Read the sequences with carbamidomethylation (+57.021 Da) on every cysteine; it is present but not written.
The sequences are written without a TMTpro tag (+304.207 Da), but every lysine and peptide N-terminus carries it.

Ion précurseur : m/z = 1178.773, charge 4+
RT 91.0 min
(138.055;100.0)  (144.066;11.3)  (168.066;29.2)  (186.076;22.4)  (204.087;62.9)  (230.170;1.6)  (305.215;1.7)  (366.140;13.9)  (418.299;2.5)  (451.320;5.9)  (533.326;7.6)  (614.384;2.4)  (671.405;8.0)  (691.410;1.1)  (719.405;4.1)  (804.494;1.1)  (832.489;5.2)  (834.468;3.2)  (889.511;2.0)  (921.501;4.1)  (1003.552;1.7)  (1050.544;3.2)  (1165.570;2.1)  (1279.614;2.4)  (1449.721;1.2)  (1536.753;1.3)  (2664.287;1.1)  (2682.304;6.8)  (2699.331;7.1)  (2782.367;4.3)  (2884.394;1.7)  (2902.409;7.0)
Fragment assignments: {"138.055": "ox HexNAc fragment", "144.066": "ox HexNAc fragment", "168.066": "ox HexNAc-2H2O", "186.076": "ox HexNAc-H2O", "204.087": "ox HexNAc", "305.215": "whole tag", "366.140": "ox HexHexNAc", "418.299": "b_1", "451.320": "y_1", "533.326": "b_2", "614.384": "y_2", "671.405": "y_3", "691.410": "a_3", "719.405": "b_3", "804.494": "a_4", "832.489": "b_4", "834.468": "y_4", "889.511": "b_5", "921.501": "y_5", "1003.552": "b_6", "1050.544": "y_6", "1165.570": "y_7", "1279.614": "y_8", "1449.721": "y_10", "1536.753": "y_11", "2699.331": "Y0", "2902.409": "Y1"}
Proposed peptide: LDWLGNCSGLNDESYGYK carrying about 2013 Da of N-glycan of unsettled composition
Posterior probability: 90%
Other candidates: none close

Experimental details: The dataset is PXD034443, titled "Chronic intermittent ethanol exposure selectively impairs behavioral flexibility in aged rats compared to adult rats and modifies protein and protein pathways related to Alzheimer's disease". Taxonomy: Rattus norvegicus. Sample details: material: hippocampus; time: young adult (8 weeks old at start); tmt mix: ethanol gavage and water gavage rats; fraction: 3. Protease for the digest: trypsin. Source instrument: Q Exactive HF.